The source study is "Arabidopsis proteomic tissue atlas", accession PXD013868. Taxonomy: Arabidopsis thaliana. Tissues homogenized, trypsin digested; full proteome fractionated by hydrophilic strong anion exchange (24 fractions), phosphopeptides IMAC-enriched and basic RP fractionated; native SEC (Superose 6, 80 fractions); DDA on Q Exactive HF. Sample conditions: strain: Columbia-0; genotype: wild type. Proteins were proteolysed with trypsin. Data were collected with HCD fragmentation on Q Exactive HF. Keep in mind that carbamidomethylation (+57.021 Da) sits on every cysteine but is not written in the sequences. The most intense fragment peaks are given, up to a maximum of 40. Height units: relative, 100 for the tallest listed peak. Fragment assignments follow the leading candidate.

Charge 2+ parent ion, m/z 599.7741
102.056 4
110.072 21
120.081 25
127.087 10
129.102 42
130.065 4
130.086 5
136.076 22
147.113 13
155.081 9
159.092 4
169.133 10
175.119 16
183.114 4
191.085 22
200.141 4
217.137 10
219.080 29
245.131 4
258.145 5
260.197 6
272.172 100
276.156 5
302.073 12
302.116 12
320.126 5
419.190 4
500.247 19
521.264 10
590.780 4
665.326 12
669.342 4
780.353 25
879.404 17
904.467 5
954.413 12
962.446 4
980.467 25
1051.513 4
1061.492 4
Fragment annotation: [(175.119, "y1+"), (665.326, "y5+"), (879.404, "y7+"), (980.467, "y8+"), (1051.513, "y9+"), (219.080, "b2+"), (320.126, "b3+"), (419.190, "b4+"), (780.353, "b7+"), (500.247, "y4-H2O+"), (962.446, "y8-H2O+"), (155.081, "b2-CH4SO+"), (302.116, "b3-H2O+"), (191.085, "a2+"), (590.780, "prec-H2O++"), (102.056, "immonium E"), (120.081, "immonium F")]
Proposed peptide: M(ox)ATVDFVEDR (confidence 99%)
Mods: oxidation on M1 | Molecular formula: C50H79N13O19S | Bond coverage: 7 of 9 | Observed mass: 1197.534 Da | Order not fixed by the main ion series: F6-V7, E8-D9